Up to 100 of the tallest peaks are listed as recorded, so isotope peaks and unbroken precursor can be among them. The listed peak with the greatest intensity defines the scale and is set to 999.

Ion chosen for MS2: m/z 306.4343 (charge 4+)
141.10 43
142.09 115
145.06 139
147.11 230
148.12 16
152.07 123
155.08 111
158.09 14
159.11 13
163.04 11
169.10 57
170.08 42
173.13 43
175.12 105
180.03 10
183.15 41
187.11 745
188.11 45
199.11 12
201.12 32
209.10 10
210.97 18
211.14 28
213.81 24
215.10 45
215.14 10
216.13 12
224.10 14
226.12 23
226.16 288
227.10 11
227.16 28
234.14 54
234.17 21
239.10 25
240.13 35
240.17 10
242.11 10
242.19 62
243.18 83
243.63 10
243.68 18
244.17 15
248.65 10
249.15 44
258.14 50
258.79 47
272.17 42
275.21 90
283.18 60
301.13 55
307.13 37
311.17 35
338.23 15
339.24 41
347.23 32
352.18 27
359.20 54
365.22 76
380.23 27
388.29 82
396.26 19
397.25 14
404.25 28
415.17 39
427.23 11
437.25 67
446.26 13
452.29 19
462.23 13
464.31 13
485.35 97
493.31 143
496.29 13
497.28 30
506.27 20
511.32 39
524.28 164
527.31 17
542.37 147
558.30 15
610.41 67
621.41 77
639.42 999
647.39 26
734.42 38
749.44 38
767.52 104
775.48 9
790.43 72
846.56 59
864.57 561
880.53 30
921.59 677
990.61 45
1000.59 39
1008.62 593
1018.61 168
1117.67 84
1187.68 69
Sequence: DVSGPKPGPLKK - very high
Modifications: none
Elemental formula: C55H95N15O16
Calculated mass: 1221.7081 Da
Precursor mass error: -0.0 ppm
Intensity explained: 69%
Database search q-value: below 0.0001
Source protein: Cytoskeleton-associated protein 5 (Ckap5, A2AGT5)
Position in protein: 534-545
Species: Mus musculus
Observed mass: 1221.708 Da
Order taken from the database: D1-V2
Fragment assignments:
145.06: internal SG
147.11: y1
148.12: y1 13C
155.08: internal GP
183.15: internal PL-CO
187.11: a2
188.11: a2 13C
211.14: internal PL
213.81: y6 3+
215.10: b2
224.10: internal SGP-H2O
226.16: internal PK
227.16: internal PK 13C
242.11: internal SGP
242.19: internal LK
243.18: y4 2+
243.68: y4 2+ 13C
275.21: y2
283.18: internal GPK
339.24: internal PLK
365.22: internal PGPL
380.23: internal GPKP
388.29: y3
396.26: internal GPLK
485.35: y4
493.31: internal PGPLK
542.37: y5
639.42: y6
767.52: y7
864.57: y8
921.59: y9
990.61: y10-H2O
1008.62: y10

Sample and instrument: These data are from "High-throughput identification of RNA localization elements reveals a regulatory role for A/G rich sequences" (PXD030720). The sample derives from Mus musculus. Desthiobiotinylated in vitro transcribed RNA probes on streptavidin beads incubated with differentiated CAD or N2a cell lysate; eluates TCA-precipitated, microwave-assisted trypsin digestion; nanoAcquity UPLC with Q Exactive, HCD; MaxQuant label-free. Experimental condition: material: RNA pull-down eluate from differentiated neuronal cell lysate; extract: desthiobiotinylated RNA affinity purification. Enzyme: trypsin. The measurements were made on Q Exactive HF. Fragments with a clear isotope pattern were recalculated as singly charged ions.